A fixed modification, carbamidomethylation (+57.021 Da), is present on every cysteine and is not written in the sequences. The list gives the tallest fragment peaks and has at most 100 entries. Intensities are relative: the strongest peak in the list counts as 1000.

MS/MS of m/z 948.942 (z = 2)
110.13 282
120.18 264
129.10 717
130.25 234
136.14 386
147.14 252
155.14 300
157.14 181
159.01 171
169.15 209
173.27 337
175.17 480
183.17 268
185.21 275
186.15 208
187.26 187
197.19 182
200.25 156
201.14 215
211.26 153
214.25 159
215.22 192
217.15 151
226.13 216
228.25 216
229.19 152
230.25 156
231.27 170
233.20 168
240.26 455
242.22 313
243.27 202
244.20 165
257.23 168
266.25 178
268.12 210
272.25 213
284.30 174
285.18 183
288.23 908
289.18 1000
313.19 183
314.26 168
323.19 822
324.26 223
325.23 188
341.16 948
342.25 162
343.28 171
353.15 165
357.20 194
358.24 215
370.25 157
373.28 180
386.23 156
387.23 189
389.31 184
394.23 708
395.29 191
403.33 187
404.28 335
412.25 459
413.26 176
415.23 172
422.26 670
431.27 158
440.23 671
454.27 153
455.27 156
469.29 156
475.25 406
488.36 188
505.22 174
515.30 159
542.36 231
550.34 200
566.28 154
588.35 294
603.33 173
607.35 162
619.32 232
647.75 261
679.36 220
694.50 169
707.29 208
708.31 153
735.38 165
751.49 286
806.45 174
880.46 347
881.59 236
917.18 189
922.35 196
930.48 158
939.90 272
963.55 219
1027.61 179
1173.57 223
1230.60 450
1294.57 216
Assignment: (pyro)-QQTVYGPLM(ox)EYIADNR (near certain)
Explained intensity: 36%; Bonds covered: 13 of 15; Residues the ladder does not order: Q1-Q2, P7-L8
Fragment ions: imm. Y 136.14 | y1-H2O 157.14 | y1 175.17 | b2 240.26 | y2 289.18 | a3 313.19 | b3-H2O 323.19 | b3 341.16 | y3-H2O 386.23 | y3-NH3 387.23 | y3 404.28 | a4 412.25 | b4-H2O 422.26 | b4 440.23 | y4 475.25 | y5 588.35 | b5 603.33 | y10++ 619.32 | y6 751.49 | y7 880.46 | y7 M+1 881.59 | prec-H2O++ 939.90 | y8 1027.61 | y11 1294.57

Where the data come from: Recorded for this sample: organism: Salmonella enterica serovar Typhimurium; material: cells; medium: M9CA medium with glucose. Cleaved with trypsin. The experiment used Orbitrap Fusion Lumos as its mass spectrometer. Fragment tolerance: 0.5 m/z.